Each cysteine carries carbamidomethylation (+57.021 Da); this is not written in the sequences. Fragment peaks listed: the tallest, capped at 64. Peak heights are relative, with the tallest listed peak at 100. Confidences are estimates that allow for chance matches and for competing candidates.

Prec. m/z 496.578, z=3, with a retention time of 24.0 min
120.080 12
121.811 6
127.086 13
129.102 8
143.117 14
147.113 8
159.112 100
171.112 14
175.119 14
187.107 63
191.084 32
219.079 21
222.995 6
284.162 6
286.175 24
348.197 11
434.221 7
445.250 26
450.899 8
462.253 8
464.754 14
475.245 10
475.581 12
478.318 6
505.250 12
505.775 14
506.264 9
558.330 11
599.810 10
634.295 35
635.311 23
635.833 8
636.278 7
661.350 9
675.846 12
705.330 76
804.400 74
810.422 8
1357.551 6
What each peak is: 175.119 [y_1 +R], 445.250 [y_5], 558.330 [y_6 +L], 348.197 [y_7^2+ +H], 810.422 [y_8 +D], 462.253 [y_9^2+ +I], 505.775 [y_10^2+ +S], 599.810 [y_12^2+ +ST], 219.079 [b_2 +M(ox)A], 191.084 [a_2], 475.245 [p-CH4SO^3+], 475.581 [p-CH4SO^3+ M+1]
Putative peptide: M(ox)AASTSIDHLAGAAR, very strong
PTMs: oxidation on M1
Chemical formula: C60H102N20O22S
Matched intensity: 23%
Bond coverage: 9 of 14
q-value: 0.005
Protein match: Uncharacterized protein F13E6.1 (F13E6.1, P55326)
Taxon: Caenorhabditis elegans
Observed mass: 1486.712 Da
Order not shown by the fragments: M1-A2, S4-T5, A11-A14

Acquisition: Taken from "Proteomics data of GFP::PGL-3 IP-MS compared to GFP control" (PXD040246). This one is from Caenorhabditis elegans. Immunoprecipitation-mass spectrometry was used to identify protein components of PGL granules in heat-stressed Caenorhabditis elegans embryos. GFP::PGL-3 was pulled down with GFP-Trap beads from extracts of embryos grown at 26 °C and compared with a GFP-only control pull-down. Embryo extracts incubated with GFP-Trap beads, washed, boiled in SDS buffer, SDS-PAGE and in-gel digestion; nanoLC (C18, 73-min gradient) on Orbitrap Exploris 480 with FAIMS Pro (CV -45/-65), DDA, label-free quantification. Protease: trypsin. These are HCD spectra acquired on Orbitrap Exploris 480.